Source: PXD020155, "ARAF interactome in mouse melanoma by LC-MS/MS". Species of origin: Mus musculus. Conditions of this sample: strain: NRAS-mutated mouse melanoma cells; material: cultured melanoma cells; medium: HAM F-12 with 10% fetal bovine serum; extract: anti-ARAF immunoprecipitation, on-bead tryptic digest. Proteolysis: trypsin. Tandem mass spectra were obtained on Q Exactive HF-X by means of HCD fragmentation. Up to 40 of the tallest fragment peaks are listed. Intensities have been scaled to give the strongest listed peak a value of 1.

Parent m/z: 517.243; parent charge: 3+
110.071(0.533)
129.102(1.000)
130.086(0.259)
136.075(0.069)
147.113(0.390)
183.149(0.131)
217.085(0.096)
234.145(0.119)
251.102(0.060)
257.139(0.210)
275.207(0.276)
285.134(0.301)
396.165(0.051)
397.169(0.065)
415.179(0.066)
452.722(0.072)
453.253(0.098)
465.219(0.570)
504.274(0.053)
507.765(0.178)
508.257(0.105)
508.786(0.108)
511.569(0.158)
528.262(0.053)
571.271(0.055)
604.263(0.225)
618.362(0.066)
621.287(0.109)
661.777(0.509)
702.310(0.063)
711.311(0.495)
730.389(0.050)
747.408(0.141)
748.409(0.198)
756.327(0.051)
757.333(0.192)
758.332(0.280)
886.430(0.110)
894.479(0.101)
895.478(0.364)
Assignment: KVDYDSRDYSSSK [confident, 99%]
Mods: none; Explained intensity: 50%; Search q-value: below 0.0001; Protein's organism: Mus musculus; Precursor neutral mass: 1548.707 Da; Stretches of unproven order: Y4-D5, S6-D8, Y9-S11
Ion assignments:
  147.113 y1
  234.145 y2
  571.271 y5
  465.219 y8^2
  604.263 y10^2
  661.777 y11^2
  711.311 y12^2
  621.287 b5
  702.310 b12^2
  129.102 y1-18
  130.086 y1-17
  511.569 p-17^3
  136.075 imm Y